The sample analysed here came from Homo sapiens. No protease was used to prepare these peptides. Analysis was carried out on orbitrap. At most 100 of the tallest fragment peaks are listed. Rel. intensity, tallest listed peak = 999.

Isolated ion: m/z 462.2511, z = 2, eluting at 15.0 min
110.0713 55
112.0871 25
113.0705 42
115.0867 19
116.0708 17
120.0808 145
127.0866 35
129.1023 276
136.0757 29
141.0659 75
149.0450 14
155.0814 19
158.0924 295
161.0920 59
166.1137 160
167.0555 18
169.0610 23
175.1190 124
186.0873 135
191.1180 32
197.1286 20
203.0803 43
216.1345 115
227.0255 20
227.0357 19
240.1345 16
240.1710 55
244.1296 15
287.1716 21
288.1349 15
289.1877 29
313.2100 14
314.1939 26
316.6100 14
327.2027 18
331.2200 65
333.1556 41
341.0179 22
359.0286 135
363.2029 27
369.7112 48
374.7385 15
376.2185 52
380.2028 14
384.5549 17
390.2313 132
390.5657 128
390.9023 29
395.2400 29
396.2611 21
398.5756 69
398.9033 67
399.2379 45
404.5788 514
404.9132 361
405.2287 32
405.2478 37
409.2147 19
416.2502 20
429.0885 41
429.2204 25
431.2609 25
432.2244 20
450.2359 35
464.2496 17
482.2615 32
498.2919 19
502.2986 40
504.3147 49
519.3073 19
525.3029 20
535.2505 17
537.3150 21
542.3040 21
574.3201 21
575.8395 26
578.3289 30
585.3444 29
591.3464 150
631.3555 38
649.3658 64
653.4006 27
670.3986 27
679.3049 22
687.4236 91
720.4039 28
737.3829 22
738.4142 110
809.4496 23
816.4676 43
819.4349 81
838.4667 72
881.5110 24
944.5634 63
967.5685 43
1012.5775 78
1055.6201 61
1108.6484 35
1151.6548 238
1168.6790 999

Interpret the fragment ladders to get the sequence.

Neutral precursor mass: 922.488 Da, from m/z 462.2511 at charge 2+.

y ladder from the C-terminus, baseline water + proton = 19.018:
y2 161.0920: +142.0742 = perhaps A + A
y3 289.1877: +128.0957 = K
y4 376.2185: +87.0308 = S
y5 504.3147: +128.0962 = K
y6 591.3464: +87.0317 = S
y7 738.4142: +147.0678 = F
y8 809.4496: +71.0354 = A
Difference between MH+ and the last y ion: 114.05 = N

The b series is read from the N-terminus and starts from a proton (1.007):
b2 186.0873: +185.0800 = a gap that may be A + N, or G + Q (this step gives no order)
b3 333.1556: +147.0683 = F

From these steps alone: NAFSKSK[142.0742 Da].

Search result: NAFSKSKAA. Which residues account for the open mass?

142.0742 = AA (calculated 142.074)
The whole peptide comes to 922.487 Da, against 922.488 measured.

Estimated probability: 0.99
Peaks accounted for: 120.0808 imm. F; 158.0924 a2; 161.0920 y2; 169.0610 b2-NH3; 186.0873 b2; 287.1716 y6-H2O 2+; 289.1877 y3; 333.1556 b3; 369.7112 y7 2+; 376.2185 y4; 405.2287 y8 2+; 409.2147 b8-NH3 2+; 504.3147 y5; 574.3201 y6-NH3; 591.3464 y6; 720.4039 y7-H2O; 738.4142 y7; 809.4496 y8